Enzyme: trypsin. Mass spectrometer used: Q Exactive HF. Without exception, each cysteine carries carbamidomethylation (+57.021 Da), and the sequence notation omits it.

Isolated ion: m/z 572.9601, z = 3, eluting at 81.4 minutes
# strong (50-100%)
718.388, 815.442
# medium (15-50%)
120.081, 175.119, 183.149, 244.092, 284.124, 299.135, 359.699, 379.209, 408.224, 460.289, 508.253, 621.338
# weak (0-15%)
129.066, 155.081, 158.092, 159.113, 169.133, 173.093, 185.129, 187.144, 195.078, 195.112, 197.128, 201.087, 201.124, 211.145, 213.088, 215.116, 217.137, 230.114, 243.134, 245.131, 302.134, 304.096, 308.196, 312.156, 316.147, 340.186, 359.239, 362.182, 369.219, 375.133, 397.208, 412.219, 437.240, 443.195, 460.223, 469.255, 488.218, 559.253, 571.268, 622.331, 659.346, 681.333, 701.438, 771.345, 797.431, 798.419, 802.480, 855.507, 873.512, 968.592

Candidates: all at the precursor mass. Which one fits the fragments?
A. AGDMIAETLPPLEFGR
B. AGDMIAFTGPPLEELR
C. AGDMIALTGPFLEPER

Option A, AGDMIAETLPPLEFGR.

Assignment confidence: 0.99
Explained peaks:
y1: 175.119
y3: 379.209
y4: 508.253
y5: 621.338
y6: 718.388
y6^2: 359.699
y7: 815.442
y7^2: 408.224
b2: 129.066
b3: 244.092
b4: 375.133
b5: 488.218
b6: 559.253
y1-NH3: 158.092
y2-NH3: 215.116
y3-NH3: 362.182
y7-H2O: 797.431
y7-NH3: 798.419
a5: 460.223
internal AE-CO: 173.093
internal LP-CO: 183.149
internal IA: 185.129
internal PP: 195.112
internal AE: 201.087
internal LP: 211.145
internal MI-CO: 217.137
internal LE: 243.134
internal MI: 245.131
internal GDM: 304.096
internal LPP: 308.196
internal PLE: 340.186
internal PPLE: 437.240
immonium F: 120.081
Apparently also in the isolation window: VSDLETSLATQLTALR (3+, m/z 573.32): b3 302.134, y3 359.239, y4 460.289, y7 802.480, y8 873.512